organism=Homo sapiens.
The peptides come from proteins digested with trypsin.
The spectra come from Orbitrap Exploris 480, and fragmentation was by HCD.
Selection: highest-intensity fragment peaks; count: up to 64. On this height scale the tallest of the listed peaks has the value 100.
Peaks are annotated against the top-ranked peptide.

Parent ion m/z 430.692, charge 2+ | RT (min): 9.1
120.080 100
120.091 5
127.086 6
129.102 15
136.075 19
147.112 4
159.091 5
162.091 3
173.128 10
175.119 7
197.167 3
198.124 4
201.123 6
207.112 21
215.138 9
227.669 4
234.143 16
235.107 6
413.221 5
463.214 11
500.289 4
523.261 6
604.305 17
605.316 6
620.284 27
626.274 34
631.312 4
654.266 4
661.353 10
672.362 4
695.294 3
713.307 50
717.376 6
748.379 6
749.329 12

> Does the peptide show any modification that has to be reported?
No, there is none to report.

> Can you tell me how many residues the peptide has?
7 residues.

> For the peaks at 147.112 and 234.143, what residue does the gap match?
A gap of 87.031 fits serine (S), residue mass 87.032.

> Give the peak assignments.
y1 +K (147.112), y2 +S (234.143), y4 +ND (463.214), y5 +Y (626.274), y6 +S (713.307), b2 +FS (235.107), y1-H2O (129.102), y6-H2O (695.294), a2 (207.112), Imm-F (120.080), Imm-Y (136.075)

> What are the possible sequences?
FSYNDSK
How sure: 0.99
Not ruled out: none close

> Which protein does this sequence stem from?
LIM domain only protein 7 (LMO7, Q8WWI1), residues 1096 to 1102.

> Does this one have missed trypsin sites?
Zero missed sites.